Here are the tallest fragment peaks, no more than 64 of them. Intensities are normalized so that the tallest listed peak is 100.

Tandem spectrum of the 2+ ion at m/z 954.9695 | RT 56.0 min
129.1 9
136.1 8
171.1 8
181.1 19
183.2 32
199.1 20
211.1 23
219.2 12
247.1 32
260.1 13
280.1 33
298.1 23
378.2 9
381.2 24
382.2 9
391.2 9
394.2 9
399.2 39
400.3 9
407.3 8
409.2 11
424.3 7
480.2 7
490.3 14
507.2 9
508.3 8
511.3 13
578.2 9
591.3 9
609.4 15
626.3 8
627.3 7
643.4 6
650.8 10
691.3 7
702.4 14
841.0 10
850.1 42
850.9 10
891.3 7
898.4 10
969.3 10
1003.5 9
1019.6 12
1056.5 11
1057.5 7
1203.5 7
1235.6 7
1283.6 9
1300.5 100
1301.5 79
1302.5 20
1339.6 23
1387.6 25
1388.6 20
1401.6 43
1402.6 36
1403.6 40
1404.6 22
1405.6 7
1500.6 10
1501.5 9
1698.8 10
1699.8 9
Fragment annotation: 129.1: y1-18; 136.1: imm(Y); 183.2: a2; 211.1: b2; 280.1: a3; 381.2: a4; 391.2: b4-18; 407.3: y3-17; 409.2: b4; 424.3: y3; 480.2: a5; 490.3: b5-18; 508.3: b5; 511.3: y4; 591.3: b6-18; 609.4: b6; 626.3: y5; 650.8: y12^2; 841.0: y16-18^2; 850.1: y16^2; 898.4: y8; 969.3: y9; 1056.5: y10; 1057.5: y10+i; 1203.5: y11; 1283.6: b13 or y12-17; 1300.5: y12; 1301.5: y12+i; 1401.6: y13; 1402.6: y13+i; 1500.6: y14; 1501.5: y14+i; 1698.8: y16; 1699.8: y16+i
Possible peptides:
1. PLPTVTPFSASNADSYNK - 99%
Mods: none; Calculated monoisotopic mass: 1907.9265 Da; Precursor error: -1.1 ppm; Share of listed intensity explained: 59%; Backbone bonds with an ion: 11 of 17; Measured neutral mass: 1907.924 Da

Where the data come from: Digest: trypsin. MS2 spectra: HCD, acquired on Orbitrap Fusion. MS2 resolution: low (0.5 m/z tolerance).